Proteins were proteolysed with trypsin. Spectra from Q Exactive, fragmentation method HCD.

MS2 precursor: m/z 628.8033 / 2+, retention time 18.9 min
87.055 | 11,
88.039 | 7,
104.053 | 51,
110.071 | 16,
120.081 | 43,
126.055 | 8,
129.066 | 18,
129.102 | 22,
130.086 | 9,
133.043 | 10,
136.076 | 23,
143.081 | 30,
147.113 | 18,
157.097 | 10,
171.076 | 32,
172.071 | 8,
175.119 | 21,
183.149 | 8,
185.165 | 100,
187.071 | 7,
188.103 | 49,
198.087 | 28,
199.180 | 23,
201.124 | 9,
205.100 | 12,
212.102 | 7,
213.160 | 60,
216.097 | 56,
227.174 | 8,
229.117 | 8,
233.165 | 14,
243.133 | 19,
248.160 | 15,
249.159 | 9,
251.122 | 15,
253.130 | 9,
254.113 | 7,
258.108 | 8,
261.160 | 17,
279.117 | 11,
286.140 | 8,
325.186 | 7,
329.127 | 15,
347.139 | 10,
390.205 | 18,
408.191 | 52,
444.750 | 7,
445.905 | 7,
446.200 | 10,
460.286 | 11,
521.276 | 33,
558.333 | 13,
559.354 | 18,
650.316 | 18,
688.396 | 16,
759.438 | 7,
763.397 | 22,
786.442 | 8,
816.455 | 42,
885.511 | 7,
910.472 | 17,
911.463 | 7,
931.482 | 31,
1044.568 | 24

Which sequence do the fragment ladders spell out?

Precursor record: m/z 628.8033 | charge 2+ | neutral mass 1255.592 Da.

The y series is read from the C-terminus and starts from water plus a proton (19.018):
y1 147.113: +128.095 = K
y2 248.160: +101.047 = T
y3 408.191: +160.031 = C(+57.02)
y4 521.276: +113.085 = L/I
y5 650.316: +129.040 = E
y6 763.397: +113.081 = L/I
y7 910.472: +147.075 = F
What remains between the final y ion and the whole peptide (MH+)? 346.13 = perhaps C(+57.02) + W (order unknown)

b series read N-terminus first; origin at a proton (1.007):
b2 216.097: +215.090 = perhaps N + T, or Q + S (order unknown)
b3 347.139: +131.042 = M

These steps get as far as (215.090 Da)MFLELC(+57.02)TK, leaving the gaps open. L = Leu or Ile.

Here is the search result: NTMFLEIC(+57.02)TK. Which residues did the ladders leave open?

- NT: calculated 215.091, observed 215.090
Its calculated mass is 1255.594 Da, and the precursor gives 1255.592.

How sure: very strong, 99%
Fragment assignments: 87.055 [a1]; 104.053 [M immonium]; 120.081 [F immonium]; 129.102 [y1-18]; 130.086 [y1-17]; 133.043 [C(cam) immonium]; 147.113 [y1]; 188.103 [a2]; 198.087 [b2-18]; 216.097 [b2]; 248.160 [y2]; 329.127 [b3-18]; 347.139 [b3]; 390.205 [int FLE]; 408.191 [y3]; 521.276 [y4]; 650.316 [y5]; 763.397 [y6]; 910.472 [y7]